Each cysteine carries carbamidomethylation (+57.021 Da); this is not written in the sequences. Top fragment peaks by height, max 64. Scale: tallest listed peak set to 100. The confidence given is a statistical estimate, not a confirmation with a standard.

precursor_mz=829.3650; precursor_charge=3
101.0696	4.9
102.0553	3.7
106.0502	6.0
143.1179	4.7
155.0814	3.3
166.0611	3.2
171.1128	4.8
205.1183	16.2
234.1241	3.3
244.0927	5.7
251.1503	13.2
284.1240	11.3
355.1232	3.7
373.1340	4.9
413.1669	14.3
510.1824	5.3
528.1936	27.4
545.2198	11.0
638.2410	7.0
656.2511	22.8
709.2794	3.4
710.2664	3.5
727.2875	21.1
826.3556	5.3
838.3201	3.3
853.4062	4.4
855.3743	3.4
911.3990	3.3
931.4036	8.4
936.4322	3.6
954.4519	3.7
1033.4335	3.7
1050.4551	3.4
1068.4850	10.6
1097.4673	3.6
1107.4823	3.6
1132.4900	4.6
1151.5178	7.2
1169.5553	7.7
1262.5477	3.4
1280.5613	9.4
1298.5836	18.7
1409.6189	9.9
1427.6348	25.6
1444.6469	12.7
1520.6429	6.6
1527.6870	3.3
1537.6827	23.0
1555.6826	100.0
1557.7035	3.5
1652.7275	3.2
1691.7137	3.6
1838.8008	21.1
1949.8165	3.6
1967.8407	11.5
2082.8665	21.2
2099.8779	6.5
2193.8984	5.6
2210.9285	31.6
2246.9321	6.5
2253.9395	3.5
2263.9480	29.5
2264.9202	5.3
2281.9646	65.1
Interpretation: IHKTDEETNTEEQPGEEDQAVS
Certainty: confident
Runners-up: none in contention
Formula: C100H156N28O46
Monoisotopic mass: 2485.0728 Da
Share of listed intensity explained: 83%
Bond coverage: 16 of 21
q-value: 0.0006
Order not fixed by the main ion series: I1-H2, K3-E7
Labelled peaks: Q immonium 101.07, E immonium 102.06, y1 106.05, internal-AV-CO 143.12, internal-PG 155.08, internal-AV 171.11, y2 205.12, internal-DQ 244.09, b2 251.15, internal-PGE 284.12, internal-EDQ-H2O 355.12, internal-EDQ 373.13, internal-PGEE 413.17, internal-PGEED 528.19, internal-PGEEDQ 656.25, b7 853.41, b15 2+ 855.37, b16-NH3 2+ 911.40, y9 931.40, b8-H2O 936.43, b8 954.45, b18-NH3 2+ 1033.43, b9 1068.49, b19-NH3 2+ 1097.47, b20-H2O 2+ 1132.49, b10-H2O 1151.52, b10 1169.56, b11-H2O 1280.56, b11 1298.58, b12-H2O 1409.62, b12 1427.63, a13 1527.69, b13-H2O 1537.68, b13 1555.68, b14 1652.73, b16 1838.80, b17-H2O 1949.82, b17 1967.84, b18 2082.87, b19-NH3 2193.90, b19 2210.93, b20-H2O 2263.95, b20-NH3 2264.92, b20 2281.96

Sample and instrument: Organism(s): Mus musculus. Was there a digestion step? No, the peptides were measured without protease treatment. MS/MS acquired on Q Exactive.